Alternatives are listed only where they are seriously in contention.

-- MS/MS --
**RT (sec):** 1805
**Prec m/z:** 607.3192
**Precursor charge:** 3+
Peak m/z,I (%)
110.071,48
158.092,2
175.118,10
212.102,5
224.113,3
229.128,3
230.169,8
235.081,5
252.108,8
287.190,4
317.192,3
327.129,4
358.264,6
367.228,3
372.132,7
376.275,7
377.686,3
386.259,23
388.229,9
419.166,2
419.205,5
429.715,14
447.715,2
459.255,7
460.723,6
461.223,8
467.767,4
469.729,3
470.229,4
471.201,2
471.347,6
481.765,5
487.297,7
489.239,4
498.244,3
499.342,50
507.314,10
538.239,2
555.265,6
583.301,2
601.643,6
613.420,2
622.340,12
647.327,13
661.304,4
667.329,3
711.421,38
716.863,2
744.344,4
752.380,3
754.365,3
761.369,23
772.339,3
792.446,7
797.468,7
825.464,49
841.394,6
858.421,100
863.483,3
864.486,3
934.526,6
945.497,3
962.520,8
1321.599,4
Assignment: (tmt)-GVIPDNHPNC(cam)VAAAR (confidence 0.99)
Modified residues: a TMT 6/10/11-plex tag on the N-terminus and carbamidomethylation on C10 | Formula: C74[13C]4H127N24[15N]O23S | Monoisotopic mass: 1818.9362 Da | Share of listed intensity explained: 82% | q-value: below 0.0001 | Source protein: 2-hydroxyacyl-CoA lyase (HACL1, A0ABI7ZXF7) | Location: 255-269 | Residues whose order the peaks leave open: P4-D5
Labelled peaks: 110.071 = imm(H), 158.092 = y1-NH3, 175.118 = y1, 212.102 = int(PN), 224.113 = int(NH-CO), 229.128 = y2-NH3, 230.169 = cleaved tag, 252.108 = int(NH), 287.190 = b1, 317.192 = y3, 327.129 = int(PDN), 358.264 = a2, 372.132 = int(PNC(cam)), 386.259 = b2, 388.229 = y4, 429.715 = y8^2+, 471.201 = int(PNC(cam)V), 471.347 = a3, 481.765 = b7^2+, 487.297 = y5, 498.244 = y9^2+, 499.342 = b3, 555.265 = y10^2+, 601.643 = p-NH3^3+, 647.327 = y6, 661.304 = y12^2+, 667.329 = b10^2+, 711.421 = b5, 716.863 = b11^2+, 744.344 = y7-NH3, 752.380 = b12^2+, 761.369 = y7, 797.468 = a6, 825.464 = b6, 841.394 = y8-NH3, 858.421 = y8, 934.526 = a7, 945.497 = b7-NH3, 962.520 = b7, 1321.599 = y12

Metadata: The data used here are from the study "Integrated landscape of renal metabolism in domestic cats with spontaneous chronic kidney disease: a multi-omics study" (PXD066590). The biological material was derived from Felis catus. Recorded for this sample: material: kidney cortex. The sample was digested using trypsin. Acquisition instrument: Orbitrap Fusion Lumos.